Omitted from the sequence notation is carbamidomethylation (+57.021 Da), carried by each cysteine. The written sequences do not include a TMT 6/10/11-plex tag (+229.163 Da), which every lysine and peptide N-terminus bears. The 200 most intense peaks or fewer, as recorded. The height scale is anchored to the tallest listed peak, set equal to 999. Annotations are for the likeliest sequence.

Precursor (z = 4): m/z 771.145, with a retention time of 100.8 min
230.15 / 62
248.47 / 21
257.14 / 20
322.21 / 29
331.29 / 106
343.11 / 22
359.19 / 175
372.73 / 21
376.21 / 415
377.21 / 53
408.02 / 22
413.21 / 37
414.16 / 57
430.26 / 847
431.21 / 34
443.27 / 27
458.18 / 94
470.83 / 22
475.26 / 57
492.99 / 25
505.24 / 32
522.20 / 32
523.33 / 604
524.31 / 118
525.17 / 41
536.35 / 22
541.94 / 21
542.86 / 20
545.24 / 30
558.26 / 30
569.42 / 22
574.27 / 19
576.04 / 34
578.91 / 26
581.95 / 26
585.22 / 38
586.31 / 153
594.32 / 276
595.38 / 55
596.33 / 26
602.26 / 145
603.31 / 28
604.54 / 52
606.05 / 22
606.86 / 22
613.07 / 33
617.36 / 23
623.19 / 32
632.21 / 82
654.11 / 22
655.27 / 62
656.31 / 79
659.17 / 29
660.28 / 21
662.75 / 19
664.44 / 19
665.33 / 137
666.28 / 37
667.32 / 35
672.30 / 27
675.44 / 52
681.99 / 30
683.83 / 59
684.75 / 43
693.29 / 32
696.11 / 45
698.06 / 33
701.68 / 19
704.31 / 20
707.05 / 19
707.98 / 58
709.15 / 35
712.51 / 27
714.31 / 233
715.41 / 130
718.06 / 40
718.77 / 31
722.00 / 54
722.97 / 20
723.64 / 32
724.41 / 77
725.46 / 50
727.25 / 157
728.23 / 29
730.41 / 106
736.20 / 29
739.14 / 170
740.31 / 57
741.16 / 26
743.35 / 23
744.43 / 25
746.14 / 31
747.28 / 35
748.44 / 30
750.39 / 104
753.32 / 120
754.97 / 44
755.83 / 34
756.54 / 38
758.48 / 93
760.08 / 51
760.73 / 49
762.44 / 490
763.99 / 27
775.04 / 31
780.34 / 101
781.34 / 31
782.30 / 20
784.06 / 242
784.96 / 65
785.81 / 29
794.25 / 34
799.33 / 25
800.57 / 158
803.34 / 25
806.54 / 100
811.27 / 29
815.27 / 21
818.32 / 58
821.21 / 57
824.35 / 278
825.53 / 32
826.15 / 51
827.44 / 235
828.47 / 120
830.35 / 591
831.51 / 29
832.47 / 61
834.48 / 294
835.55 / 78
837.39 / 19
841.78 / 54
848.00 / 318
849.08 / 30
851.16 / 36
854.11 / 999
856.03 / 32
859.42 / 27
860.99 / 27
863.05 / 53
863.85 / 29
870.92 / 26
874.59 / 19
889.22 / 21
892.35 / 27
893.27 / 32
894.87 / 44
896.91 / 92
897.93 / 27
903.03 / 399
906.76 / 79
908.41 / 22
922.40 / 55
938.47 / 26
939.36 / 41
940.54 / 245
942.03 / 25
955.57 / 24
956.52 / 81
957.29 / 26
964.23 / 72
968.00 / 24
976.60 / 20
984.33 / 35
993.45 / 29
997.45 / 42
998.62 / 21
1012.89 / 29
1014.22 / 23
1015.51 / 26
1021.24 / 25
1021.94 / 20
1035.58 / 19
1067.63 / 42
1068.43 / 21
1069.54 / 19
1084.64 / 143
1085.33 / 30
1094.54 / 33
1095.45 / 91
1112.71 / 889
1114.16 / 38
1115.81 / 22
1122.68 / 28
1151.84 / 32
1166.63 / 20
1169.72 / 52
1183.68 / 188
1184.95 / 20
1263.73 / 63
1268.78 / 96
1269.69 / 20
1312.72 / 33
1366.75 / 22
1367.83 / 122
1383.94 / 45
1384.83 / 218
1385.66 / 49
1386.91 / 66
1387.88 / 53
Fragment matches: 376.21: y1 +K; 523.33: y2 +F; 594.32: y3 +A; 665.33: y4 +A; 780.34: y5 +D; 758.48: y12²⁺; 331.29: b1 +T; 672.30: b5; 743.35: b6 +A; 1366.75: b13; 784.06: b15²⁺ +SL; 834.48: b16²⁺ +T; 1095.45: b21²⁺; 359.19: y1-NH3; 762.44: y5-H2O; 854.11: b17-H2O²⁺; 956.52: a9; 727.25: b14²⁺ or y19-H2O³⁺; 377.21: y1 isotope; 524.31: y2 isotope; 595.38: y3 isotope; 666.28: y4 isotope; 781.34: y5 isotope
What it could be: {"TQAAAAAAVSHTGSLTGSDDM[Oxidation]LDAAFK": "99%"}
PTMs: oxidation on M21
Molecular formula: C125[13C]8H215N33[15N]2O46S
Theoretical neutral mass: 3080.5490 Da
Bond coverage: 12 of 26
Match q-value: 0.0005
Organism: Paratrimastix pyriformis

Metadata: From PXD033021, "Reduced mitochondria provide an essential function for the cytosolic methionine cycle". Taxonomy: Paratrimastix pyriformis. Digested with trypsin. How were the spectra acquired? On Orbitrap Fusion, using CID. Fragment m/z values are accurate only to about 0.5.